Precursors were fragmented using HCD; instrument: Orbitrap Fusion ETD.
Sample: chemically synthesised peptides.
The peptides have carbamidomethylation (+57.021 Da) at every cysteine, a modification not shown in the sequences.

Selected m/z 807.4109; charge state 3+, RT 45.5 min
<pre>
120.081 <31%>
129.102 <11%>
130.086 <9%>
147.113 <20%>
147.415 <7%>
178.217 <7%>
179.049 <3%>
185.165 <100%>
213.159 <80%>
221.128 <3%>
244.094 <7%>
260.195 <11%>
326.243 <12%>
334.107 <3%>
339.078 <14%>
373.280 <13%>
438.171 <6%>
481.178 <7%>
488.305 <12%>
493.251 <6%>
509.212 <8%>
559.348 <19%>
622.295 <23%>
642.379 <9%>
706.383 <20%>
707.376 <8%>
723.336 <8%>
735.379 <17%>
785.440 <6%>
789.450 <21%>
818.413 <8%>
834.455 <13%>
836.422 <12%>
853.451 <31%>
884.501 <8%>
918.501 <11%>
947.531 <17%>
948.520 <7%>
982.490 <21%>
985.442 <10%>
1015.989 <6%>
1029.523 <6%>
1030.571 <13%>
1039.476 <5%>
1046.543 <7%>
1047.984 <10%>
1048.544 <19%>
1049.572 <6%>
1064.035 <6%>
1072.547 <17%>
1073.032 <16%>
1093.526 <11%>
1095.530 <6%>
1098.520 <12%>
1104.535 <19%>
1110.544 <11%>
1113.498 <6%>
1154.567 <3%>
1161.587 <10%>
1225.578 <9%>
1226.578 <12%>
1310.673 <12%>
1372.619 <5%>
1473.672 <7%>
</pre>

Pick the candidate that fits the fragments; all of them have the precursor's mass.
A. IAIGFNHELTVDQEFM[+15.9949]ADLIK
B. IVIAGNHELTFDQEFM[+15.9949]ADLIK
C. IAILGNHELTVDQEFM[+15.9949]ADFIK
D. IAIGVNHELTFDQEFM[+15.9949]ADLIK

B
How many b and y ions match? 11 for A, 19 for B, 2 for C and 16 for D.

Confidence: 99%
Fragment annotation: 147.113 = y1; 260.195 = y2; 373.280 = y3; 488.305 = y4; 559.348 = y5; 706.383 = y6; 853.451 = y7; 982.490 = y8; 1110.544 = y9; 1225.578 = y10; 1372.619 = y11; 1473.672 = y12; 1047.984 = y18^2+; 1104.535 = y19^2+; 213.159 = b2; 326.243 = b3; 834.455 = b8; 947.531 = b9; 1310.673 = b12; 129.102 = y1-H2O; 130.086 = y1-NH3; 642.379 = y6-CH4SO; 789.450 = y7-CH4SO; 836.422 = y7-NH3; 918.501 = y8-CH4SO; 1046.543 = y9-CH4SO; 1093.526 = y9-NH3; 1161.587 = y10-CH4SO; 1015.989 = y18-CH4SO^2+; 1039.476 = y18-NH3^2+; 1072.547 = y19-CH4SO^2+; 1095.530 = y19-H2O^2+; 1030.571 = b10-H2O; 185.165 = a2; 244.094 = internal DQ; 334.107 = internal M[+15.9949]AD; 438.171 = internal GNHE; 481.178 = internal FM[+15.9949]AD; 120.081 = immonium F; 707.376 = y6 isotope; 948.520 = b9 isotope; 1073.032 = y19-CH4SO^2+ isotope; 1226.578 = y10 isotope